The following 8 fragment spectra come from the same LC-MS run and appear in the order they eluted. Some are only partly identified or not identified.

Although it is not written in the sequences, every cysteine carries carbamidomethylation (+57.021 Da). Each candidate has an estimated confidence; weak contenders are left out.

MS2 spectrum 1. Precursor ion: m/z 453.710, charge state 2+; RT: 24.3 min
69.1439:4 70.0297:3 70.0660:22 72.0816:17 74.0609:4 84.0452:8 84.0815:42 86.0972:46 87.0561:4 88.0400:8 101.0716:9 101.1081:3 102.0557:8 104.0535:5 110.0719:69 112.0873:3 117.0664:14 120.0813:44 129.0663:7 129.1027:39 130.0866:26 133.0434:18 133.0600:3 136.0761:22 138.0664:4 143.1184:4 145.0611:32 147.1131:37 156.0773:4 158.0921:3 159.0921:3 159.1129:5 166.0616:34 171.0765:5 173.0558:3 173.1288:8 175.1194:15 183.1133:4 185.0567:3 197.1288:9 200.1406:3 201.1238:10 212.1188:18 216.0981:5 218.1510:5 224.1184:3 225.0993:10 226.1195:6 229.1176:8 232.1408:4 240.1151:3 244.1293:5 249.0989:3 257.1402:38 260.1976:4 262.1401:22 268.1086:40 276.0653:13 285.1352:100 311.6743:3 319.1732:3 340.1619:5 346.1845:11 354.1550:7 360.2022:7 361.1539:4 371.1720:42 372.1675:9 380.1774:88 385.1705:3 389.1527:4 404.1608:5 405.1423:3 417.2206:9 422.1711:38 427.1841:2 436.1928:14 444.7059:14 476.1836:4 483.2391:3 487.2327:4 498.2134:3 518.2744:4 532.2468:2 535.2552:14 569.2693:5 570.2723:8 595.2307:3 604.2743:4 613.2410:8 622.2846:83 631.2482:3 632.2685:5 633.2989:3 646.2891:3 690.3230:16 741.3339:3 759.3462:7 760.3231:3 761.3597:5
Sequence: FHSLCDK (almost certain, 99%)
Share of listed intensity explained: 64% | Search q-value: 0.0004 | Protein match: Thioredoxin (Txn, P10639)
Peak assignments:
  285.14 b2
  380.18 y6++
  622.28 y5
  110.07 Imm-H
  86.10 Imm-L/I
  120.08 Imm-F
  371.17 y6-H2O++
  84.08 Imm-K-NH3
  129.10 y1-H2O
  257.14 a2
  422.17 y3
  147.11 y1
  130.09 y1-NH3
  262.14 y2
  133.04 Imm-C(cam)
  444.71 precursor-H2O++
  535.26 y4
  276.07 int(CD)
  225.10 int(HS)
  201.12 int(SL)
  372.17 b3
  173.13 int(SL-CO)
  88.04 Imm-D
  759.35 y6
  354.16 b3-H2O
  404.16 y3-H2O
  244.13 y2-H2O
  361.15 int(SLC)
  604.27 y5-H2O
  389.15 int(LCD)
  476.18 int(SLCD)
  183.11 int(SL-H2O)
  101.11 Imm-K
  405.14 y3-NH3
  741.33 y6-H2O
  498.21 int(HSLC)

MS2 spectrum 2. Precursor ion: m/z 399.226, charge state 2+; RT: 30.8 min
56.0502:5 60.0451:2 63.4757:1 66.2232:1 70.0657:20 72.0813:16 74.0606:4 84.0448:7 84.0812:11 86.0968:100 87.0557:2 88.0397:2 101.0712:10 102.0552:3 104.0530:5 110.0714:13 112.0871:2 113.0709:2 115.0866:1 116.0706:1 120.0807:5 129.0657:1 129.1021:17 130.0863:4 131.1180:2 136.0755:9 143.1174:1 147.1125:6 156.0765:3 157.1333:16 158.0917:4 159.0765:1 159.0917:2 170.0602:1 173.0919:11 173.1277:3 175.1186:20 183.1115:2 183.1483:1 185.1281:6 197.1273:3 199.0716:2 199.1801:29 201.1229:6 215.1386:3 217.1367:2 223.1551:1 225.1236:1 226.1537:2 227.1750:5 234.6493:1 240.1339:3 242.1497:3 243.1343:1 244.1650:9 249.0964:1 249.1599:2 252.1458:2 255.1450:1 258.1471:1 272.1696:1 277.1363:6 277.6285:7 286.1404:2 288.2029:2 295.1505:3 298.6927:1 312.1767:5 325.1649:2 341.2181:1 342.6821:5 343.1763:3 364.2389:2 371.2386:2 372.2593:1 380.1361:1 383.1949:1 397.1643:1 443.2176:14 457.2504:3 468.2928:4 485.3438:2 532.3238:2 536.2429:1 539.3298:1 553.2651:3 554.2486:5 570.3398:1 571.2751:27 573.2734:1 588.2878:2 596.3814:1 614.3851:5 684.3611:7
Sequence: LLAGMHR (highly likely, 95%)
Share of listed intensity explained: 55% | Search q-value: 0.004 | Protein match: GATOR2 complex protein MIOS (Mios, Q8VE19)
Peak assignments:
  86.10 Imm-L/I
  199.18 a2
  571.28 y5
  175.12 y1
  157.13 int(LA-CO)
  443.22 y3
  110.07 Imm-H
  101.07 int(AG-CO)
  277.63 y5-NH3++
  684.36 y6
  185.13 int(LA)
  312.18 y2
  342.68 y6++
  554.25 y5-NH3
  227.18 b2
  104.05 Imm-M
  158.09 y1-NH3
  242.15 int(LAG)
  295.15 y2-NH3
  112.09 Imm-R-NH3
  286.14 y5++
  397.16 int(AGMH)
  129.07 int(AG)

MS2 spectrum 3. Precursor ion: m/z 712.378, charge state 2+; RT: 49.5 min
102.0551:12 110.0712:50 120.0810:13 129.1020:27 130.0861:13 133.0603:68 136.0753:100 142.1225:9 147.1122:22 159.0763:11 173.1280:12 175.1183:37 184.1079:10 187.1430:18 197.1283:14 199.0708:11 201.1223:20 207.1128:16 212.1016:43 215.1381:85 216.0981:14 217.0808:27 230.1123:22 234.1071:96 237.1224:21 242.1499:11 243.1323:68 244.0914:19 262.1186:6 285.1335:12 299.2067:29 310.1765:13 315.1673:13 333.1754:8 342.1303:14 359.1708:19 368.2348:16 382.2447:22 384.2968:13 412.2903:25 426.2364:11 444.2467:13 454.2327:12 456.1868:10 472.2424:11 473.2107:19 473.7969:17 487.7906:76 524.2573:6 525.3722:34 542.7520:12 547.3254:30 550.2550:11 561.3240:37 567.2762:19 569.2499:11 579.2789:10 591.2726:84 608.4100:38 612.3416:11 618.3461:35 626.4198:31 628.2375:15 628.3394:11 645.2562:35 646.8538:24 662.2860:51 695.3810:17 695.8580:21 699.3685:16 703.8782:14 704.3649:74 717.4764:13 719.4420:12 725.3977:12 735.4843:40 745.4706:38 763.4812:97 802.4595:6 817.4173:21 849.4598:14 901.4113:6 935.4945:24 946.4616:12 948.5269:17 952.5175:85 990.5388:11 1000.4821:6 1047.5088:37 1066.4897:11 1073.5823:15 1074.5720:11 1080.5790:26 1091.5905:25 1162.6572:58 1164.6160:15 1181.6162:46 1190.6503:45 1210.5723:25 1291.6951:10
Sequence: LETGAPRPPATVTN (almost certain, 99%)
Share of listed intensity explained: 35% | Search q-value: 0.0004 | Protein match: AP-1 complex subunit mu-1 (Ap1m1, P35585)
Peak assignments:
  234.11 y2
  952.52 y9
  215.14 a2
  243.13 b2
  133.06 y1
  1162.66 a12
  1181.62 y12
  1190.65 b12
  212.10 int(TGA-H2O)
  217.08 y2-NH3
  1080.58 y11
  1091.59 b11
  935.49 y9-NH3
  230.11 int(TGA)
  699.37 y7
  1073.58 b11-H2O
  1164.62 y12-NH3
  703.88 precursor-NH3++
  216.10 y2-H2O
  315.17 y3-H2O
  444.25 a5
  725.40 b7
  102.06 Imm-E
  454.23 b5-H2O
  472.24 b5
  990.54 b10
  1074.57 b11-NH3
  1291.70 b13
  333.18 y3

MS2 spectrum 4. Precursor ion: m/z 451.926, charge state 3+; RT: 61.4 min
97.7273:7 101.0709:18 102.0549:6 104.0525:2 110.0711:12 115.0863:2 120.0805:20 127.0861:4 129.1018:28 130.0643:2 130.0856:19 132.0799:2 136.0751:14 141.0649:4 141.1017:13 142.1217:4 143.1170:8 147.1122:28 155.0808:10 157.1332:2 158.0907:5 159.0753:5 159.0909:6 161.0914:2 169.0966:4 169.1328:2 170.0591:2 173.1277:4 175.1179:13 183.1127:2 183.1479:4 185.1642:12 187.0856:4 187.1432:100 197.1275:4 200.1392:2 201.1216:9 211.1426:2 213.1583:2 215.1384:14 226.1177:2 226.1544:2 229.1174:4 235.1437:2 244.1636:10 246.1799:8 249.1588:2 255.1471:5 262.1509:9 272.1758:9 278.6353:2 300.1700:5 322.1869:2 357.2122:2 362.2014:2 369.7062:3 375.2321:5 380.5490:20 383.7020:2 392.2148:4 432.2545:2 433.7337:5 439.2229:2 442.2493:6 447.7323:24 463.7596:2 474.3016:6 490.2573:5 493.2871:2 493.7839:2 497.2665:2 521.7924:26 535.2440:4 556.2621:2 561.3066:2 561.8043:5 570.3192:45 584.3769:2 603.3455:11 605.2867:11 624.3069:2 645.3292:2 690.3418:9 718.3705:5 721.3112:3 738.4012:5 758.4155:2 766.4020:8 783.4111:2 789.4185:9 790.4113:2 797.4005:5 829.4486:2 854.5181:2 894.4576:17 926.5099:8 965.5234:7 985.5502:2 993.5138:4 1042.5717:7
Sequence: TLPGMNRPIQVK (almost certain, 99%)
Share of listed intensity explained: 45% | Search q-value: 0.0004
Peak assignments:
  187.14 a2
  570.32 y10++
  129.10 y1-H2O
  147.11 y1
  521.79 y9++
  380.55 y10+++
  130.09 y1-NH3
  101.07 Imm-Q
  215.14 b2
  244.16 y4++
  246.18 y2
  1042.57 y9
  561.80 y10-NH3++
  197.13 b2-H2O
  556.26 int(PGMNR)
  854.52 y7
  104.05 Imm-M
  584.38 y5
  985.55 y8
  493.29 y8++
  357.21 y3-NH3

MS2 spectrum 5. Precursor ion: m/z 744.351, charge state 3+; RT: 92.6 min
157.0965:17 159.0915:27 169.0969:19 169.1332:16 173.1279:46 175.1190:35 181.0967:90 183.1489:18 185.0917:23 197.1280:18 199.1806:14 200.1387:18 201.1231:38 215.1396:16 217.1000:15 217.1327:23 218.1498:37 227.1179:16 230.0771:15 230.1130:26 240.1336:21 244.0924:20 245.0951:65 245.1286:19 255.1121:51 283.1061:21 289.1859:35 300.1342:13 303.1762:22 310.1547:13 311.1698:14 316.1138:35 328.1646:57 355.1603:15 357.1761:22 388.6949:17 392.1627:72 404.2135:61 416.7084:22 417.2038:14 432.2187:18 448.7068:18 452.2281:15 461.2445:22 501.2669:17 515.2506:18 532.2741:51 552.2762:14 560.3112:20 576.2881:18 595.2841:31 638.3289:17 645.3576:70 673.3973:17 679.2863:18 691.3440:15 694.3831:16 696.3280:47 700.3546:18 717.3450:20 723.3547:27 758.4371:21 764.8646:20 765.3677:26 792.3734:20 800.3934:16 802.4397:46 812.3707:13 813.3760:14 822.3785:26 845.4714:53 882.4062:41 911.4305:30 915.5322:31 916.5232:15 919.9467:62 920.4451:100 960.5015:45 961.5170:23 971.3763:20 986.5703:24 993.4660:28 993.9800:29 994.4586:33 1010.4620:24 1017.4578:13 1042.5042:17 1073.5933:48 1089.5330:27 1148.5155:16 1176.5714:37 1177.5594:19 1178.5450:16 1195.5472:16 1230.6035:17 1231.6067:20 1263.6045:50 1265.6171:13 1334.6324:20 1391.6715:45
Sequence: M(+15.99)PFPVNHGASSEDSLLQDAAK with an M+1 precursor (about even, 45%); alternatively M(+15.99)PFPVN(+0.98)HGASSEDSLLQDAAK (about even, 40%)
Either deamidation, or the instrument picked a heavier isotope.
Protein match: Ubiquitin carboxyl-terminal hydrolase isozyme L1 (Uchl1, Q9R0P9)
Peak assignments (first sequence):
  920.45 y18++ isotope
  181.10 b2-CH4SO
  392.16 b3
  645.36 y6
  245.10 b2
  919.95 y18++
  404.21 y4
  328.16 b3-CH4SO
  845.47 y8
  532.27 y5
  1263.60 y12
  696.33 y14++
  960.50 y9
  1391.67 y14
  201.12 y2-NH3
  218.15 y2
  1176.57 y11
  289.19 y3
  911.43 y18-NH3++
  1089.53 y10
  765.37 y15++ isotope
  357.18 int(LQD)
  758.44 y7
  1334.63 y13
  764.86 y15++
  200.14 y2-H2O
  448.71 b8++
  576.29 int(PVNHGA)
  515.25 y5-NH3
  638.33 b6-CH4SO
  217.10 a2
  813.38 y16-NH3++
  311.17 int(PVN)

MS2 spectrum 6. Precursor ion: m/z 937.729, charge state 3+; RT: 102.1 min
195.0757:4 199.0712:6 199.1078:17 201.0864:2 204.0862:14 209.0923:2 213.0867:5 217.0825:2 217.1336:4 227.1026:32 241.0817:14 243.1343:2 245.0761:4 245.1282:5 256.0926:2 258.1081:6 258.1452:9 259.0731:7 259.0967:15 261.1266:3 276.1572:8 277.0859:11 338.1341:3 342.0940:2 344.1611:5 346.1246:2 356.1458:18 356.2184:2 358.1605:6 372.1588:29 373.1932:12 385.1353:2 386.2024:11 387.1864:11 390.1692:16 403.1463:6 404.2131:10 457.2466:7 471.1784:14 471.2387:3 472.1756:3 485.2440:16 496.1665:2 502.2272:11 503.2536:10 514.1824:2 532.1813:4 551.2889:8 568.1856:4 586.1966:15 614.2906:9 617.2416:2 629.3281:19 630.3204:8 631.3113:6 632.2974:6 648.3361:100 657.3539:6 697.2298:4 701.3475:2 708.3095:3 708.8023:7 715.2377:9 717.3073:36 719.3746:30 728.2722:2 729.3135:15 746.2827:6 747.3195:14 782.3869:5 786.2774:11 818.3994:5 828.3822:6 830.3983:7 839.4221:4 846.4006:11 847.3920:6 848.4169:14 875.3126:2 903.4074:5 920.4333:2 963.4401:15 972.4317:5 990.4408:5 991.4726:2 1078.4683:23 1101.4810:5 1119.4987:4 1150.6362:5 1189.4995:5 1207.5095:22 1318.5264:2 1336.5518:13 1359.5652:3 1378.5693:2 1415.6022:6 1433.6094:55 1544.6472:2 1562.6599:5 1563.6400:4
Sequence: EM(+15.99)LLEDVGSEEEPEEDDEAPFQEK with an M+1 precursor (almost certain, 99%)
Share of listed intensity explained: 79% | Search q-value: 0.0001 | Protein match: Nuclear ubiquitous casein and cyclin-dependent kinase substrate 1 (Nucks1, Q80XU3)
Peak assignments:
  648.34 y5
  1433.61 y12
  717.31 y12++
  227.10 int(EP)
  719.37 y6
  372.16 b3-H2O
  1078.47 y9
  1207.51 y10
  356.15 int(EEP)
  199.11 int(EP-CO)
  390.17 b3
  485.24 b4-H2O
  963.44 y8
  586.20 int(PEEDD)
  729.31 b6-H2O
  848.42 y7
  747.32 b6
  1336.55 y11
  846.40 b7
  277.09 b2
  386.20 y3-H2O
  502.23 int(PFQE)
  387.19 y3-NH3
  404.21 y3
  503.25 b4
  715.24 int(PEEDDE)
  258.15 y2-H2O
  614.29 b5-H2O
  276.16 y2
  630.32 y5-H2O
  551.29 y4
  259.07 b2-H2O
  830.40 y7-H2O
  708.80 y12-NH3++
  632.30 b5
  828.38 b7-H2O
  1415.60 y12-H2O
  403.15 int(GSEE)
  199.07 int(SE-H2O)
  631.31 y5-NH3
  358.16 int(LED)
  258.11 int(QE)
  903.41 b8
  1101.48 b10-H2O
  1562.66 y13
  1189.50 y10-H2O
  213.09 b2-CH4SO
  990.44 b9
  818.40 a7
  972.43 b9-H2O
  245.13 int(PF)
  1119.50 b10
  217.13 int(PF-CO)
  245.08 int(ED)
  1359.57 b12-H2O
  261.13 int(M(+15.99)L)
  338.13 int(EEP-H2O)
  708.31 y12-H2O++
  243.13 int(LE)
  356.22 int(LLE)
  201.09 int(EA)
  217.08 int(SE)
  346.12 int(SEE)
  209.09 int(EP-H2O)
  1544.65 y13-H2O
  1318.53 y11-H2O

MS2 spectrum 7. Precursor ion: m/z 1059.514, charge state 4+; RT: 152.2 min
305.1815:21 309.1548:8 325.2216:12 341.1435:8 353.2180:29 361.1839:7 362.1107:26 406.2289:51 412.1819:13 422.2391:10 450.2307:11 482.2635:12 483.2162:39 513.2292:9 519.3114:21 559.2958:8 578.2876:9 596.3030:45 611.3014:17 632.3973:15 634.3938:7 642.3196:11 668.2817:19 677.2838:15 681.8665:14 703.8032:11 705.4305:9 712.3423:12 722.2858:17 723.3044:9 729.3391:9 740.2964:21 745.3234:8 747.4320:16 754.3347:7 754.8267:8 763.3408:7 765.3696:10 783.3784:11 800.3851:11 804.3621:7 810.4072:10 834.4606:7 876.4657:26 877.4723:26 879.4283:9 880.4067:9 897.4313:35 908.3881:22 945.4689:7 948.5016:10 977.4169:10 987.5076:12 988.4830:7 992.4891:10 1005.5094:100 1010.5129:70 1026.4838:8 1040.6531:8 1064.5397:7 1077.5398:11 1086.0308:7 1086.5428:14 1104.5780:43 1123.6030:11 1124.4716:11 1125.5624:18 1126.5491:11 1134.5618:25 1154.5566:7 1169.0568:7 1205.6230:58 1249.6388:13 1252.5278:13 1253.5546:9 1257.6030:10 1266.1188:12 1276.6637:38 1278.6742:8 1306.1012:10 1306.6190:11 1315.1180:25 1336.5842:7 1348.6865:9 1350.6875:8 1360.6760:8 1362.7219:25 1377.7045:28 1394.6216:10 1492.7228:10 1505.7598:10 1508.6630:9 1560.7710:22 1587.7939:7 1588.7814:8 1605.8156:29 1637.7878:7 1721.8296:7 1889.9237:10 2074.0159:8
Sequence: CSVLGNNLKDLVDQYQQYEDASCGLLSGLQACEAKASK with an M+2 precursor (about even, 50%)
Peak assignments:
  1362.72 y13
  1134.56 b19++
  305.18 y3
  681.87 y13++
  1249.64 y12
  1492.72 b26++
  992.49 y9
  1394.62 y25-NH3++
  1257.60 y23++
  745.32 b7
  988.48 b17++

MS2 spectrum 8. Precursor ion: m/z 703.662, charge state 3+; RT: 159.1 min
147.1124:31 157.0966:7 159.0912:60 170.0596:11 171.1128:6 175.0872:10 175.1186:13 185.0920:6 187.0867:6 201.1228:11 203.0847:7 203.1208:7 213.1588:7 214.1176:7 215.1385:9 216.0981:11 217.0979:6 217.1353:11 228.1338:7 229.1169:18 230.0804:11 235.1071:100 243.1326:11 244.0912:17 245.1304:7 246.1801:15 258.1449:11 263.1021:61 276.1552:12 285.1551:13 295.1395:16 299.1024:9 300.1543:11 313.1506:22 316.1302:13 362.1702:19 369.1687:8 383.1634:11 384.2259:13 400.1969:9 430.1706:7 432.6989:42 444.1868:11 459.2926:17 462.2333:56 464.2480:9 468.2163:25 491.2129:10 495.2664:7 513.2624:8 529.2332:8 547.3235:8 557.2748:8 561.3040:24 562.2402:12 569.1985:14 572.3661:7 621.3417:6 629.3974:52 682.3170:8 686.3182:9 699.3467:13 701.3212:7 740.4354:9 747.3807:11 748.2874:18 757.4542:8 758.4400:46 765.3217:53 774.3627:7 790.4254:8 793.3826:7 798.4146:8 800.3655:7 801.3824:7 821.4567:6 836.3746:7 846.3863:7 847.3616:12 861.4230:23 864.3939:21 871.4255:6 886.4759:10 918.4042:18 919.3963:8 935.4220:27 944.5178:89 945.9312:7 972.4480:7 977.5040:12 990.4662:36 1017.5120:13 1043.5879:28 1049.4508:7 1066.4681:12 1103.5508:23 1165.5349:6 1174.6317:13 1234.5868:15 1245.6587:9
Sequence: DFVEAPSQ(+0.98)MLENWVWEK (about even, 60%); alternatively DFVEAPSQMLENWVWEK with an M+1 precursor (less likely, 35%)
Either deamidation, or the instrument picked a heavier isotope.
Protein match: Thimet oligopeptidase (Thop1, Q8C1A5)
Peak assignments (first sequence):
  235.11 a2
  263.10 b2
  159.09 Imm-W
  462.23 y3
  990.47 y7
  147.11 y1
  561.30 y4
  861.42 y6
  1103.55 y8
  362.17 b3
  1234.59 y9
  276.16 y2
  747.38 y5
  300.15 int(VEA)
  258.14 y2-H2O
  491.21 b4
  400.20 int(NWV)
  682.32 y10++
  774.36 y12++
  430.17 int(ENW)
  972.45 y7-H2O

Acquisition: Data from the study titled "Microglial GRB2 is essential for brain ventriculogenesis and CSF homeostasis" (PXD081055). The analysed material came from Mus musculus. Sample details: material: whole brain; genotype: wild type (Grb2 fl/fl control). The sample was digested using trypsin. The mass spectrometer used was Q Exactive Plus, with HCD as the fragmentation method.